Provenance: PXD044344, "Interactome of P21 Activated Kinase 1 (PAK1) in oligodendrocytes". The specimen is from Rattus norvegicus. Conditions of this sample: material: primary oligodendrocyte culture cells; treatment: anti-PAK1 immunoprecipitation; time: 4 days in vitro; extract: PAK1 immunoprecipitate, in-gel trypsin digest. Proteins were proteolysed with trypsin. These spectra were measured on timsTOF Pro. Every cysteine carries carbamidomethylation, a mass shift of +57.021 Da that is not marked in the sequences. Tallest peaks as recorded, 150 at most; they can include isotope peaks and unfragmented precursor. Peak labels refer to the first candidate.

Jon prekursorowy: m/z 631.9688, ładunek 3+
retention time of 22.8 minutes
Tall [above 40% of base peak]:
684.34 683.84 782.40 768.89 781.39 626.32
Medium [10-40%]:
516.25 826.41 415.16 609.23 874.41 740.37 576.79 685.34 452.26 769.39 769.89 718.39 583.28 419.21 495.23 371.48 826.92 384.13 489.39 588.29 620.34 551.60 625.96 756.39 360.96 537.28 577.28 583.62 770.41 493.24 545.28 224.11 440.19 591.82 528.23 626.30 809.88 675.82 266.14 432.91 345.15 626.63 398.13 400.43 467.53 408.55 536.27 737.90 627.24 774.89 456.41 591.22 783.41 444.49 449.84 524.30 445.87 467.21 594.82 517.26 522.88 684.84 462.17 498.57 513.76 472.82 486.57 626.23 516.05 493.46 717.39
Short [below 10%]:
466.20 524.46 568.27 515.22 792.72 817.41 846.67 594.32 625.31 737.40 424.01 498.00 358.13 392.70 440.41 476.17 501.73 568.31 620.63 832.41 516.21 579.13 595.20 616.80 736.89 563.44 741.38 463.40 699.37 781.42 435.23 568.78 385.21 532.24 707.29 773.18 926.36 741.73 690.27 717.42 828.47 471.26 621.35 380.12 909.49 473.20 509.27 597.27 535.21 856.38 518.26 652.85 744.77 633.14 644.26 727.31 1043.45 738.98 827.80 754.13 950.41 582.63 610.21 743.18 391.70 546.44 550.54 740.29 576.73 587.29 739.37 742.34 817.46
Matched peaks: b3 (358.13); b4-NH3 (398.13); b4 (415.16); y3 (419.21); y4-CH4SO (452.26); y4 (516.25); b5 (528.23); y10-NH3^2 (568.27); y10-NH3^2 13C (568.78); y10^2 (576.79); y5 (587.29); y11-CH4SO^2 (594.32); y11-CH4SO^2 13C (594.82); b11-NH3^2 (597.27); y6-CH4SO (620.34); y6-CH4SO 13C (621.35); precursor-H2O^3 (625.96); b6-NH3 (626.23); precursor-H2O^3 13C (626.30); y11^2 (626.32); precursor-H2O^3 13C2 (626.63); y12^2 (683.84); y6 (684.34); y6 13C (685.34); y7-CH4SO (717.39); y14-CH4SO^2 (736.89); y13^2 (740.37); b7 (742.34); y14^2 (768.89); y14^2 13C (769.39); y14^2 13C2 (769.89); y7 (781.39); y15-NH3^2 (817.41); y16-NH3^2 (874.41); y8 (909.49)
ID: [Acetyl]-SNNGLDVQDKPPAPPM[Oxidation]R [0.99]
Modifications: acetylation on the N-terminus and oxidation on M16
Molecular formula: C79H128N24O28S
Bonds covered: 11 of 16
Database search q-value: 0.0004
Neutral mass: 1892.885 Da
Order taken from the database: S1-N3, Q8-D9, P15-R17